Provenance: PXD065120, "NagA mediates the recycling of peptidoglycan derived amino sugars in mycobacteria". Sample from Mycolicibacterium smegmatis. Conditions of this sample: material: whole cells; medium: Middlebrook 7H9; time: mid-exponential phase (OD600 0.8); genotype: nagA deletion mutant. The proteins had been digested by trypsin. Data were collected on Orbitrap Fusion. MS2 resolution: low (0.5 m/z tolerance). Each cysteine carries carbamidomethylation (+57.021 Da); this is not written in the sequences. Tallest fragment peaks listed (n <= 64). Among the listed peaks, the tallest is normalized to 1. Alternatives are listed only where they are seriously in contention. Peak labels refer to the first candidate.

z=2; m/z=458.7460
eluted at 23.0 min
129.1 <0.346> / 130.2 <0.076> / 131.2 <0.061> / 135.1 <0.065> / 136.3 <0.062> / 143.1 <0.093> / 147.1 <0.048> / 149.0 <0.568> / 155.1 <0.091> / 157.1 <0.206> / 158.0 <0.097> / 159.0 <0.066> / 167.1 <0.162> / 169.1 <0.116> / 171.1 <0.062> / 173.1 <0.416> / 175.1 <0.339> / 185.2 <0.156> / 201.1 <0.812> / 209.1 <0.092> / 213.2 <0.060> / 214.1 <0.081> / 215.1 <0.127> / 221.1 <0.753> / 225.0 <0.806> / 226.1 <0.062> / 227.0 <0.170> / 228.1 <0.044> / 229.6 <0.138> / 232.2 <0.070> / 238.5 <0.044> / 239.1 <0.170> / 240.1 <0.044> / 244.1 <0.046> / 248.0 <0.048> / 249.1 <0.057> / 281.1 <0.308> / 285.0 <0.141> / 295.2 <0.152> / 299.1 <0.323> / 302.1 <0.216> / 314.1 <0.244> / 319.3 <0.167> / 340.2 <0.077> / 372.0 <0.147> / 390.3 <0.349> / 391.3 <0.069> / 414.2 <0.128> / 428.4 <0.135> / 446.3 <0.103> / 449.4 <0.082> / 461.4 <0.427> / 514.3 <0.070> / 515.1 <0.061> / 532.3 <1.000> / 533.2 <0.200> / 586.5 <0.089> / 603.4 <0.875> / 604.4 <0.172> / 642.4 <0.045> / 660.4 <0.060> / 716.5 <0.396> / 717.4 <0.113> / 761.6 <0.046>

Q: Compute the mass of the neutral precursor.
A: With 1.00728 as the proton mass, (m/z − 1.00728) × 2 = 915.477 Da.

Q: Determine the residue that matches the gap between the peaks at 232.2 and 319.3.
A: Subtraction gives 87.1, which matches the residue mass of serine (S) (87.0).

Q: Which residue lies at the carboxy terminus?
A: R (arginine).

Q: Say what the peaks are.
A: y1 +R (175.1), y2 +G (232.2), y3 +S (319.3), y4 +A (390.3), y5 +A (461.4), y6 +A (532.3), y7 +A (603.4), y8 +L (716.5), b2 +AE (201.1), b3 +L (314.1), y1-H2O (157.1), y2-H2O (214.1), y6-H2O (514.3), a2 (173.1), y7++ or y3-NH3 (302.1), y4 isotope (391.3), y6 isotope (533.2), y7 isotope (604.4), y8 isotope (717.4)

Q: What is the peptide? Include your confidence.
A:
1) AELAAAASGR (secure)

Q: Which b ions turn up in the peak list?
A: b2 and b3.

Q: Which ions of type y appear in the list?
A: y1, y2, y3, y4, y5, y6, y7 and y8.

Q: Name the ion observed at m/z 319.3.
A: Assignment for m/z 319.3: y3, i.e. the last 3 residues (SGR), charge 1+.

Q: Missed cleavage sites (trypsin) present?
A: None.